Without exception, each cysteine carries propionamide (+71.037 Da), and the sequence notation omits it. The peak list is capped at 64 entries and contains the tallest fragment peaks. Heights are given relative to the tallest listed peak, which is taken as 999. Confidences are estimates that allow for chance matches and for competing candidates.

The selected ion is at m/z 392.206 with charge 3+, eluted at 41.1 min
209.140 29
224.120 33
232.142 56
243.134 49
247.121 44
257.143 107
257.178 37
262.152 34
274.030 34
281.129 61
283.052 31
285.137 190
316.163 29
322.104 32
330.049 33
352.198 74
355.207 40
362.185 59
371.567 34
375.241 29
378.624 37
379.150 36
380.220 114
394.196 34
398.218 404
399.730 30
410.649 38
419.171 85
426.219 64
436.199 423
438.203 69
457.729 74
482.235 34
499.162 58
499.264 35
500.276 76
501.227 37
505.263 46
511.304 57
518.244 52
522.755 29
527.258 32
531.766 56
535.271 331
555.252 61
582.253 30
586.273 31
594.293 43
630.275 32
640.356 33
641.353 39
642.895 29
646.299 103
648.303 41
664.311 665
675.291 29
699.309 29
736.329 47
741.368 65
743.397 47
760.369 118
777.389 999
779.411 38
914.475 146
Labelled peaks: 262.152 y2; 436.199 y3; 535.271 y4; 664.311 y5; 777.389 y6; 457.729 y7^2; 398.218 b3; 511.304 b4; 640.356 b5; 419.171 y3-NH3; 518.244 y4-NH3; 646.299 y5-H2O; 760.369 y6-NH3; 522.755 y8-NH3^2; 243.134 internal LE; 285.137 internal FH
Ranking: {"IFHLEVCSR": "99%"}
Formula: C52H83N15O14S
Theoretical neutral mass: 1173.5965 Da
Explained intensity: 62%
Cleavages seen: 6 of 8
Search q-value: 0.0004
Order taken from the database: I1-F2, S8-R9

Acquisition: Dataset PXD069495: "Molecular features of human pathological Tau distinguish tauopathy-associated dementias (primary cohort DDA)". The sample originates from Homo sapiens. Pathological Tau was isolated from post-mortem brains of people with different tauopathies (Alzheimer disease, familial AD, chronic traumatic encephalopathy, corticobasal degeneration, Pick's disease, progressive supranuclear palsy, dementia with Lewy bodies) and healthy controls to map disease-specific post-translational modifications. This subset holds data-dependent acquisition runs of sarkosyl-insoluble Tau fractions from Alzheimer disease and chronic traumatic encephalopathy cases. Recorded for this sample: material: cerebral cortex; clinical group: chronic traumatic encephalopathy; extract: sarkosyl-insoluble fraction. Proteins were proteolysed with trypsin. Instrument = timsTOF Pro.